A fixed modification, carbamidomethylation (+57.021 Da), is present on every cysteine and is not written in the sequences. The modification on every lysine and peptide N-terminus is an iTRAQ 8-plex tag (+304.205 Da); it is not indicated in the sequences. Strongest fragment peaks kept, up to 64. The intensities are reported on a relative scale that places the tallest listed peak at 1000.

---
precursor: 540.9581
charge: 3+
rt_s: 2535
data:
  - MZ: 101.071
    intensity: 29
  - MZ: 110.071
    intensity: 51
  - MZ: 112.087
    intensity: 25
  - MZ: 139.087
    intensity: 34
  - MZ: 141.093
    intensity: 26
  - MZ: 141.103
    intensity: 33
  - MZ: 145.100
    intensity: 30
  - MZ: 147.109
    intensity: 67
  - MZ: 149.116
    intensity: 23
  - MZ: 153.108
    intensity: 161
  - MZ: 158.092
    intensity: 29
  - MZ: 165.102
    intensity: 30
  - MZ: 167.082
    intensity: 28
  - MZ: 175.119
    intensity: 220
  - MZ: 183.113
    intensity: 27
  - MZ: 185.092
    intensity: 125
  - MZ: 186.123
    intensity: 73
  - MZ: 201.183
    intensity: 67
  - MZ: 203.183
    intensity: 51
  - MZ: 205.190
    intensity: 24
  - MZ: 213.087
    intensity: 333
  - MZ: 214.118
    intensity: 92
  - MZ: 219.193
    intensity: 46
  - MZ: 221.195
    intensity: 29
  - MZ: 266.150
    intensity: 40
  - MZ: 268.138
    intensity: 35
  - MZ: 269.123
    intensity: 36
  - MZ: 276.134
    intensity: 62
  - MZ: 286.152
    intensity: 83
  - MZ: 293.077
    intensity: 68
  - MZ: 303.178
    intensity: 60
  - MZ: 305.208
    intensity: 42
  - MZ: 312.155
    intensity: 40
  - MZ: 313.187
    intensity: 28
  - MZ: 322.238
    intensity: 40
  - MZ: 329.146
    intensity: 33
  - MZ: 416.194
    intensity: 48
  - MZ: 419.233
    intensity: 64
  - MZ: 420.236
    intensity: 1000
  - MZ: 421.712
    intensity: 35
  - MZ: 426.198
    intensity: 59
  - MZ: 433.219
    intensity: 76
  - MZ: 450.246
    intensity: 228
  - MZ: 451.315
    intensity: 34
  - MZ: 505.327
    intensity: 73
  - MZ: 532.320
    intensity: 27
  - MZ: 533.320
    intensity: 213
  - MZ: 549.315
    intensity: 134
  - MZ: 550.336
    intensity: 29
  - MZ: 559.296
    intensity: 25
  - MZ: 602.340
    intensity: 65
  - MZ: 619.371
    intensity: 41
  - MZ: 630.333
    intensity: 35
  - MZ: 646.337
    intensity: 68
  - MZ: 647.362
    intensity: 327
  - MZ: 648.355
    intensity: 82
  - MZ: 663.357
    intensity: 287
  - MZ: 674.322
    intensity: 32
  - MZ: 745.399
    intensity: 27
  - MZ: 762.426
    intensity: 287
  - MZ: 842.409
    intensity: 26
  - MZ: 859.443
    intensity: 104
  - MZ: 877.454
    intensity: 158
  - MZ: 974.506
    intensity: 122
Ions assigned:
175.12 y1
303.18 y2
450.25 y3
549.32 y4
663.36 y5
762.43 y6
877.45 y7
974.51 y8
420.24 b1
533.32 b2
647.36 b3
859.44 b5
158.09 y1-NH3
286.15 y2-NH3
433.22 y3-NH3
646.34 y5-NH3
745.40 y6-NH3
505.33 a2
619.37 a3
185.09 int. PD-CO
186.12 int. VN-CO
213.09 int. PD
214.12 int. VN
276.13 int. FQ
312.16 int. PDV
313.19 int. VNV
329.15 int. DVN
426.20 int. NPDV
101.07 Imm-Q
112.09 Imm-R-NH3
Leading candidate: DLNPDVNVFQR
Confidence: confident, 99%
Formula: C64[13C]7H113N20[15N]O22 | Error: -3.1 ppm | Share of listed intensity explained: 75% | Bonds covered: 10 of 10 | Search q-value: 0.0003 | Neutral mass: 1619.852 Da | Residues whose order the peaks leave open: none

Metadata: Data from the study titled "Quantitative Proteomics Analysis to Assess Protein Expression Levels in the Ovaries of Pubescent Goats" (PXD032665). The sample was obtained from Capra hircus. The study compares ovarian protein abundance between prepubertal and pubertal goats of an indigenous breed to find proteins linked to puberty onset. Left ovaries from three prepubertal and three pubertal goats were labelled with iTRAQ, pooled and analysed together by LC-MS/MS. Recorded for this sample: strain: Anhui white goat; material: ovary; itraq mix: prepubertal and pubertal ovaries. Digested with trypsin. MS instrument: Q Exactive HF.